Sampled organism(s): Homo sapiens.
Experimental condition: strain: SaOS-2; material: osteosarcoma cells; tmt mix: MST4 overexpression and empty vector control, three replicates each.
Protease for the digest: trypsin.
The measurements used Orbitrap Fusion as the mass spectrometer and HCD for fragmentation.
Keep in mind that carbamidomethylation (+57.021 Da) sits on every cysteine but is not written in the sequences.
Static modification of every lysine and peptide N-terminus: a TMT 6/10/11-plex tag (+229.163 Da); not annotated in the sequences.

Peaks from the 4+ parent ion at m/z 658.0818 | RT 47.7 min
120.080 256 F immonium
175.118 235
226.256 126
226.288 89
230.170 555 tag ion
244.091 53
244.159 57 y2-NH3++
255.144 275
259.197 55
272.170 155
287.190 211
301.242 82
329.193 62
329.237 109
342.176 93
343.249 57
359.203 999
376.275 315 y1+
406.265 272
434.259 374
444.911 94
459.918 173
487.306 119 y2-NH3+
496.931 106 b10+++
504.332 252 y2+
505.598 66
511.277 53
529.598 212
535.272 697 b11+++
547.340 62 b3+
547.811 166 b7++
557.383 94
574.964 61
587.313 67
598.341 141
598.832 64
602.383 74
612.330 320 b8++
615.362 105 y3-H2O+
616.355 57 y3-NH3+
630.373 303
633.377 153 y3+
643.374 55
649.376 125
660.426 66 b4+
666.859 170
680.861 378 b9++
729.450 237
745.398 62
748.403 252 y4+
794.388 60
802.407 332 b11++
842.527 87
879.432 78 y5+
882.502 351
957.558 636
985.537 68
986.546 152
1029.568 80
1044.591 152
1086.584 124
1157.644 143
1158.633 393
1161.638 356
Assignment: FLGLYRDEHQDFMDEQK (secure, 98%)
Modified residues: only the fixed ones
Elemental formula: C112[13C]8H179N27[15N]2O35S
Theoretical neutral mass: 2628.3048 Da
Precursor error: -2.6 ppm
Backbone bonds with an ion: 12 of 16
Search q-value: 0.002
Source protein: Small ribosomal subunit protein mS33 (MRPS33, Q9Y291)
Residues: 67-83
Taxon: Homo sapiens
Measured neutral mass: 2628.298 Da
Residues the ladder does not order: F1-G3, Y5-D7